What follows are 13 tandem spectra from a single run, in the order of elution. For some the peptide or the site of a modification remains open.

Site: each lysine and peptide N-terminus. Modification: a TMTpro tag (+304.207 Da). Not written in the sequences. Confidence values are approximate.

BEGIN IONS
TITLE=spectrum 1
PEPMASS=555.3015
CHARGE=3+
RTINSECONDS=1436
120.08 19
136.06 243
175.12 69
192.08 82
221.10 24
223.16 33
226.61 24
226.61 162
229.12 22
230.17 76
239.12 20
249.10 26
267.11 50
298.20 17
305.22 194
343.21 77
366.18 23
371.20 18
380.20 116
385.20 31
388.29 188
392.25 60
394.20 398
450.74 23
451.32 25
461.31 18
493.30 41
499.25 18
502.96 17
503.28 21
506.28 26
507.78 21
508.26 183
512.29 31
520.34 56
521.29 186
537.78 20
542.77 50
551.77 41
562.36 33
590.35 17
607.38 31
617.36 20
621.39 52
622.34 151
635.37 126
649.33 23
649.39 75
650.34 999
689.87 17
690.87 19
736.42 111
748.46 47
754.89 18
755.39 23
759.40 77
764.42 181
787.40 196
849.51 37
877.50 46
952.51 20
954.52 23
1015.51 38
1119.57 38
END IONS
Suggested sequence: HEDTLTLFPMR
Assignment confidence: likely
Annotated peaks: 120.08 Imm-F, 175.12 y1, 305.22 cleaved tag, 385.20 b4-H2O++, 394.20 b4++, 450.74 b5++, 622.34 b8-H2O++, 759.40 a4, 764.42 y6, 787.40 b4, 877.50 y7

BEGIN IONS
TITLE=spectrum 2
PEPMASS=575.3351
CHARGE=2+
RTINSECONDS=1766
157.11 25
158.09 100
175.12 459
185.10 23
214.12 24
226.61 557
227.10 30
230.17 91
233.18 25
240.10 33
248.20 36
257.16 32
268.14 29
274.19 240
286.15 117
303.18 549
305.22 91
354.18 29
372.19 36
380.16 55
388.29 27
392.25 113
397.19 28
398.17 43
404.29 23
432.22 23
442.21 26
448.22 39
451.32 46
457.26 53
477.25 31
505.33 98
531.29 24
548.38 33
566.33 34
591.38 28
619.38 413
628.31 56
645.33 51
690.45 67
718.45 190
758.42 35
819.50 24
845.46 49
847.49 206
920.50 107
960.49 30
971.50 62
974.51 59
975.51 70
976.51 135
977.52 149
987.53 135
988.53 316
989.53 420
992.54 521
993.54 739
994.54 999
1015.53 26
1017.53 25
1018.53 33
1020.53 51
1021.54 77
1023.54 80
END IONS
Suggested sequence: SLNVEQR
Assignment confidence: confident
Annotated peaks: 157.11 y1-H2O, 158.09 y1-NH3, 175.12 y1, 286.15 y2-NH3, 303.18 y2, 305.22 cleaved tag, 392.25 b1, 432.22 y3, 505.33 b2, 531.29 y4, 566.33 precursor-H2O++, 591.38 a3, 619.38 b3, 628.31 y5-NH3, 645.33 y5, 690.45 a4, 718.45 b4, 758.42 y6, 819.50 a5, 847.49 b5

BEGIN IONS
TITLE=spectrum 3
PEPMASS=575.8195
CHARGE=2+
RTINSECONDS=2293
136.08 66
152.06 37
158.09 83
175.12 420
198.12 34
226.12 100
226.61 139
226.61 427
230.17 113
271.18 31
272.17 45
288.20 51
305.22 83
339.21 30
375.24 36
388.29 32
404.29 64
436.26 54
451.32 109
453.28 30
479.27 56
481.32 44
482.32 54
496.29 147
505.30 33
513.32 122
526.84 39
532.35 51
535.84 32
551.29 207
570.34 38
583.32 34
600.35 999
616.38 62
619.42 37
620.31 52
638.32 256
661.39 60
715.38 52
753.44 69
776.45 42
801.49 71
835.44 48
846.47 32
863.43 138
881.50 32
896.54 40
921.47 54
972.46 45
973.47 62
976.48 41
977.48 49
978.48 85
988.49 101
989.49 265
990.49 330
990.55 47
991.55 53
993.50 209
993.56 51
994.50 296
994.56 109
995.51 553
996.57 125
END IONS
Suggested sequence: MDSPQIR
Assignment confidence: confident
Annotated peaks: 158.09 y1-NH3, 175.12 y1, 271.18 y2-NH3, 288.20 y2, 305.22 cleaved tag, 339.21 internal PQI, 436.26 b1, 496.29 y4-NH3, 513.32 y4, 551.29 b2, 583.32 y5-NH3, 600.35 y5, 620.31 b3-H2O, 638.32 b3, 715.38 y6, 835.44 a5, 863.43 b5

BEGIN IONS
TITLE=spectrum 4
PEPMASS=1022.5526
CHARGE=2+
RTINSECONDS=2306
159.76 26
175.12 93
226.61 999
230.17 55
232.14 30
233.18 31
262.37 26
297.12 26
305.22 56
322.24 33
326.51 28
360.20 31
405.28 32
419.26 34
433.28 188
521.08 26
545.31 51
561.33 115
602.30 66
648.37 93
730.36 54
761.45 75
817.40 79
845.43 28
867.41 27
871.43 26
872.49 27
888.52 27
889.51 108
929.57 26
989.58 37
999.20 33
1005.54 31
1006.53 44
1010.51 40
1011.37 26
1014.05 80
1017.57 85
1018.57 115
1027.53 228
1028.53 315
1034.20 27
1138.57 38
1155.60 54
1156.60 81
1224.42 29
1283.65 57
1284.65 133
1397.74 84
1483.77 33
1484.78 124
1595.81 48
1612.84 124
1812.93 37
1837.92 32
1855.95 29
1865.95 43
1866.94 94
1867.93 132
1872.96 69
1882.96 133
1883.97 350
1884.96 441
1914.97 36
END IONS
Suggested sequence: QQSLQQPLSQNQQGR
Assignment confidence: confident
Annotated peaks: 175.12 y1, 232.14 y2, 305.22 cleaved tag, 360.20 y3, 405.28 a1, 433.28 b1, 561.33 b2, 602.30 y5, 648.37 b3, 730.36 y6, 761.45 b4, 817.40 y7, 872.49 b5-NH3, 889.51 b5, 989.58 a6, 1010.51 y9-NH3, 1014.05 precursor-NH3++, 1017.57 b6, 1027.53 y9, 1138.57 y10-NH3, 1155.60 y10, 1283.65 y11, 1483.77 y13

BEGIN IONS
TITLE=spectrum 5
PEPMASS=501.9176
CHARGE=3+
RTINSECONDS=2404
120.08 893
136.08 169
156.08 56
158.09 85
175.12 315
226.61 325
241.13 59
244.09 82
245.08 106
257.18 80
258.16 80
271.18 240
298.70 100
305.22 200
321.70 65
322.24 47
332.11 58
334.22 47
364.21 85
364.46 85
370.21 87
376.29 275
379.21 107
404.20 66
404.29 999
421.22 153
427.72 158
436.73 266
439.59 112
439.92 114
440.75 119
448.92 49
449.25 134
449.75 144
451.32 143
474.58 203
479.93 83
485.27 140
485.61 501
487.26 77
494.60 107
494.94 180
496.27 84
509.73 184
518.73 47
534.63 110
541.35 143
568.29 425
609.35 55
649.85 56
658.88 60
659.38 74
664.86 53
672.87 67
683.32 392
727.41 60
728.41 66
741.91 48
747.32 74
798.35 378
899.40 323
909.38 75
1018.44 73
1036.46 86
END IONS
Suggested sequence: VHTDDFYM[Oxidation]R
Assignment confidence: confident
Annotated peaks: 120.08 Imm-F, 136.08 Imm-Y, 158.09 y1-NH3, 175.12 y1, 258.16 y2-CH4SO, 271.18 b2++, 305.22 cleaved tag, 321.70 b3++, 332.11 internal TDD, 370.21 b4-H2O++, 376.29 a1, 379.21 b4++, 404.29 b1, 421.22 y3-CH4SO, 427.72 b5-H2O++, 436.73 b5++, 541.35 b2, 568.29 y4-CH4SO, 683.32 y5-CH4SO, 747.32 y5, 798.35 y6-CH4SO, 899.40 y7-CH4SO, 1036.46 y8-CH4SO

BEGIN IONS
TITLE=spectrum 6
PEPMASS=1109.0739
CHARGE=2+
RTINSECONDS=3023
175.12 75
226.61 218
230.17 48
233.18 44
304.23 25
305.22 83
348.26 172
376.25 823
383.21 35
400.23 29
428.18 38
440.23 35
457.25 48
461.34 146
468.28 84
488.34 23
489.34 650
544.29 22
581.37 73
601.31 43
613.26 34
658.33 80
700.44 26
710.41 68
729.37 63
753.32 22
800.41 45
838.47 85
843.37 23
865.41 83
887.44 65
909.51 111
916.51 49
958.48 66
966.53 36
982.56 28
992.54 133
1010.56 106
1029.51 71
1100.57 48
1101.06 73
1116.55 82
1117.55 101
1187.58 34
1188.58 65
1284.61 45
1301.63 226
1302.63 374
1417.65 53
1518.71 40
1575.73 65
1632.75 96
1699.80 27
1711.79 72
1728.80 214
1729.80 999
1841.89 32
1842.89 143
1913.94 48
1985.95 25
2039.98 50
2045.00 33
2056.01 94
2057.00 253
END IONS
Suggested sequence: ALPGGTDNASAASAAGGSGPQR
Assignment confidence: confident
Annotated peaks: 175.12 y1, 305.22 cleaved tag, 348.26 a1, 376.25 b1, 383.21 y3-NH3, 400.23 y3, 428.18 internal PGGTD, 440.23 y4-NH3, 457.25 y4, 461.34 a2, 489.34 b2, 544.29 y5, 601.31 y6, 658.33 y7, 700.44 b5, 729.37 y8, 800.41 y9, 887.44 y10, 916.51 b7, 958.48 y11, 1029.51 y12, 1116.55 y13, 1117.55 y13 isotope, 1187.58 y14, 1301.63 y15, 1728.80 y20, 1841.89 y21

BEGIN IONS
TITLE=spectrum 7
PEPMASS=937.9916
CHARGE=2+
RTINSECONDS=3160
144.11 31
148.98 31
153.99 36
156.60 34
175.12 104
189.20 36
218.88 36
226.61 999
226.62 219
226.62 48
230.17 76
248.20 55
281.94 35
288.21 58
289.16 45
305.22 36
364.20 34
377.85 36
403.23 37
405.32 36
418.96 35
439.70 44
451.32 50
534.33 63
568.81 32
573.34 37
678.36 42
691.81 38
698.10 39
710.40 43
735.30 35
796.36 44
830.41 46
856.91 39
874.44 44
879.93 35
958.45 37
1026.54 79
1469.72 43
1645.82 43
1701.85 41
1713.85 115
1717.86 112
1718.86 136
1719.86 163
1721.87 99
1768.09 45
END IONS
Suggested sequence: TQWESTQHGVELR
Assignment confidence: probable
Annotated peaks: 175.12 y1, 288.21 y2, 305.22 cleaved tag, 534.33 b2, 573.34 y5, 710.40 y6, 1026.54 y9, 1469.72 y12

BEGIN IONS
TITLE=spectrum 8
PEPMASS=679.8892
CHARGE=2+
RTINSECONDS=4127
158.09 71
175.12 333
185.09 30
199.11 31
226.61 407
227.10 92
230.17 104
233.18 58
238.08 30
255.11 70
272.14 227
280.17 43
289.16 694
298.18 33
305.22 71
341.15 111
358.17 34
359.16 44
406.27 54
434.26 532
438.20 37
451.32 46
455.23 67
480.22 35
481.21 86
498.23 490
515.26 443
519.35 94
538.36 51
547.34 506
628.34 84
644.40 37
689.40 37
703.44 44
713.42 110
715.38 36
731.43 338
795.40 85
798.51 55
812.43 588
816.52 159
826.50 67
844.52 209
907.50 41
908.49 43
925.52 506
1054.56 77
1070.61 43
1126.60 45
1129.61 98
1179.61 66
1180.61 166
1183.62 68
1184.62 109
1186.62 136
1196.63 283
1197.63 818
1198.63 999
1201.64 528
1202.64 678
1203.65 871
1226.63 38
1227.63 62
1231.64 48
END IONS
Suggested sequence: ELPSIPENR
Assignment confidence: confident
Annotated peaks: 158.09 y1-NH3, 175.12 y1, 185.09 internal PS, 199.11 internal PE-CO, 227.10 internal PE, 272.14 y2-NH3, 280.17 internal LPS-H2O, 289.16 y2, 298.18 internal LPS, 305.22 cleaved tag, 341.15 internal PEN, 406.27 a1, 434.26 b1, 498.23 y4-NH3, 515.26 y4, 519.35 a2, 547.34 b2, 628.34 y5, 644.40 b3, 703.44 a4, 713.42 b4-H2O, 715.38 y6, 731.43 b4, 795.40 y7-NH3, 812.43 y7, 816.52 a5, 826.50 b5-H2O, 844.52 b5, 907.50 y8-H2O, 908.49 y8-NH3, 925.52 y8, 1070.61 b7

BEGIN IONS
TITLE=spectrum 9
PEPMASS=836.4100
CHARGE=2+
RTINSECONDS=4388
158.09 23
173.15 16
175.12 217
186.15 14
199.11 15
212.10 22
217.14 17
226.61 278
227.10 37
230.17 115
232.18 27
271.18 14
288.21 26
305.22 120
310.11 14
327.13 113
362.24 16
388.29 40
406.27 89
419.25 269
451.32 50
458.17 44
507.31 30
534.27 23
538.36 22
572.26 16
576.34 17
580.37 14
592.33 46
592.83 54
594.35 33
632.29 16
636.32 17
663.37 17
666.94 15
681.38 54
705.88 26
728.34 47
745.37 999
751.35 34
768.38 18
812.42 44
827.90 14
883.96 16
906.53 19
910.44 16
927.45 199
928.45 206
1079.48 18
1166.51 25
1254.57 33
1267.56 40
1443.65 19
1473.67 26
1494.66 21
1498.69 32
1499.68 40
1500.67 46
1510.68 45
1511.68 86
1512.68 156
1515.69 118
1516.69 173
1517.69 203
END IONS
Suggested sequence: TTSSMDPNDMLR
Assignment confidence: confident
Annotated peaks: 158.09 y1-NH3, 175.12 y1, 212.10 internal PN, 271.18 y2-NH3, 288.21 y2, 305.22 cleaved tag, 327.13 internal DPN, 406.27 b1, 419.25 y3, 458.17 internal MDPN, 507.31 b2, 534.27 y4, 576.34 b3-H2O, 594.35 b3, 663.37 b4-H2O, 681.38 b4, 728.34 y6-NH3, 745.37 y6, 812.42 b5, 827.90 precursor-NH3++, 927.45 b6, 928.45 b6 isotope

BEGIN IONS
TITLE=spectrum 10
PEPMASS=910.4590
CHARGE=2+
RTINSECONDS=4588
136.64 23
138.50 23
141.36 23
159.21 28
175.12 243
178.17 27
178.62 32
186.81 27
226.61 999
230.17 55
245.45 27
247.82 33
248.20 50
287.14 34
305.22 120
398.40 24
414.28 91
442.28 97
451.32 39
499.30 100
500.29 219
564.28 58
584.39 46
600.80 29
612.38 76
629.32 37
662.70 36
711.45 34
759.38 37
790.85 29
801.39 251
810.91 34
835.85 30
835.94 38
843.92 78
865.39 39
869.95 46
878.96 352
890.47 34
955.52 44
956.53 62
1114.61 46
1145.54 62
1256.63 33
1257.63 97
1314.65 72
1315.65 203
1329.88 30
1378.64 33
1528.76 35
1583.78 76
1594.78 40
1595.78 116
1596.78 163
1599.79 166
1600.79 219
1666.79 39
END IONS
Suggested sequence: HGIVEDWDLM[Oxidation]ER
Assignment confidence: confident
Annotated peaks: 175.12 y1, 287.14 y2-NH3, 305.22 cleaved tag, 414.28 a1, 442.28 b1, 499.30 b2, 500.29 y4-CH4SO, 564.28 y4, 584.39 a3, 612.38 b3, 711.45 b4, 801.39 y6-CH4SO, 865.39 y6, 955.52 b6, 1256.63 b8, 1314.65 y11-CH4SO, 1378.64 y11

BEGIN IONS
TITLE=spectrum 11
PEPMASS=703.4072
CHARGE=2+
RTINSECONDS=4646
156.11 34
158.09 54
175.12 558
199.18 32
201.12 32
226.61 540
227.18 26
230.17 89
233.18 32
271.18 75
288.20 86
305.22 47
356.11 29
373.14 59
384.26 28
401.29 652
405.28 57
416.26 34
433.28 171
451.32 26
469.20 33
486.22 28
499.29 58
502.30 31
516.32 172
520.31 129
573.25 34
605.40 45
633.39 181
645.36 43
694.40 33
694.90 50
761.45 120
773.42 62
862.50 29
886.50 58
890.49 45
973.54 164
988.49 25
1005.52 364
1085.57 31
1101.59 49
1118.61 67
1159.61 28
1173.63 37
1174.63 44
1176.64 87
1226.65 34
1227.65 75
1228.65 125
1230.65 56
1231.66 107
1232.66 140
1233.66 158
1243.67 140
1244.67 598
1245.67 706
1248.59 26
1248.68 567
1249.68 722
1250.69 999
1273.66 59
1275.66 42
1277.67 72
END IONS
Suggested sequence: QSLQEDLLR
Assignment confidence: confident
Annotated peaks: 158.09 y1-NH3, 175.12 y1, 271.18 y2-NH3, 288.20 y2, 305.22 cleaved tag, 373.14 internal QED, 384.26 y3-NH3, 401.29 y3, 405.28 a1, 433.28 b1, 486.22 internal LQED, 499.29 y4-NH3, 502.30 b2-H2O, 516.32 y4, 520.31 b2, 605.40 a3, 633.39 b3, 645.36 y5, 694.40 precursor-H2O++, 694.90 precursor-NH3++, 761.45 b4, 773.42 y6, 862.50 a5, 886.50 y7, 890.49 b5, 973.54 y8, 988.49 b6-NH3, 1005.52 b6, 1101.59 b7-NH3, 1118.61 b7

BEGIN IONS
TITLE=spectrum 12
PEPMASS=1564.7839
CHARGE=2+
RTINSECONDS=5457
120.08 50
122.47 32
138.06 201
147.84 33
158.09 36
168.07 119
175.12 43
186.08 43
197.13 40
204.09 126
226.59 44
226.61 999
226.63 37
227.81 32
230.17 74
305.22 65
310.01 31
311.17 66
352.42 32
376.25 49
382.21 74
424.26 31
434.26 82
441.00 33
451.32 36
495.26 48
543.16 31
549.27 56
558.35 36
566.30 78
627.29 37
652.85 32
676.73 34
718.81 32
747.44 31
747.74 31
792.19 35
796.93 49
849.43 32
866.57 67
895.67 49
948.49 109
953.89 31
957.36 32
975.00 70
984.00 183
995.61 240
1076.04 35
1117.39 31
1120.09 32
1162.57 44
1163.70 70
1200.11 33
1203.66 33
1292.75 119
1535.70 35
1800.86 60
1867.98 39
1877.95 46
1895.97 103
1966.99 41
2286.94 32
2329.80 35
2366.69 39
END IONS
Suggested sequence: EKEPAEGNESSEAPSPVNAMNSFV
Assignment confidence: probable
Annotated peaks: 120.08 Imm-F, 305.22 cleaved tag, 311.17 internal PVN, 382.21 internal PVNA, 434.26 b1, 495.26 internal PSPVN, 566.30 internal PSPVNA, 627.29 internal PVNAMN, 866.57 b2, 948.49 b12++, 975.00 b13-H2O++, 984.00 b13++, 995.61 b3, 1076.04 b15++, 1162.57 y11, 1163.70 b5, 1292.75 b6, 1867.98 a12, 1877.95 b12-H2O, 1895.97 b12, 1966.99 b13

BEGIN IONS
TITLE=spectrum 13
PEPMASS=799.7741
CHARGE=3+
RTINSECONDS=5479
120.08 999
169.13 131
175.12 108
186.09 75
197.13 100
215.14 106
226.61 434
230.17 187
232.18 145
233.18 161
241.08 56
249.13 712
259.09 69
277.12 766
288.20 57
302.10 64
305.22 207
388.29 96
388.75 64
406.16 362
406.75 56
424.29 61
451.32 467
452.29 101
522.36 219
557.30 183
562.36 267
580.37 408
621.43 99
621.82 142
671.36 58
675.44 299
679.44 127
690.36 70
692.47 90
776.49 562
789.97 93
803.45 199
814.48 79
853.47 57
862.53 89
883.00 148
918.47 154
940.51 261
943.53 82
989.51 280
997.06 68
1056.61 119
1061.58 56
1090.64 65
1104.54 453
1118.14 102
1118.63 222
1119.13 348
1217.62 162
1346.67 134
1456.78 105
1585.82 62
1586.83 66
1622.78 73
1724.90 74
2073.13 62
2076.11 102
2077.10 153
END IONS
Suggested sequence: SGLLHEGDEVLEINGIEIR
Assignment confidence: probable
Annotated peaks: 175.12 y1, 288.20 y2, 305.22 cleaved tag, 406.75 b5++, 557.30 b8++, 562.36 b3, 621.82 b9++, 671.36 b10++, 675.44 b4, 814.48 y7, 943.53 y8, 1056.61 y9, 1456.78 y13, 1585.82 y14, 1586.83 y14 isotope

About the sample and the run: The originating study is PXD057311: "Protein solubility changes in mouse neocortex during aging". Sampled organism(s): Mus musculus. Sample conditions: run type: fraction series; material: neocortex; fraction: basic pH fraction 54. Proteolysis: trypsin. Spectra were acquired by HCD fragmentation; the instrument was Orbitrap Exploris 480.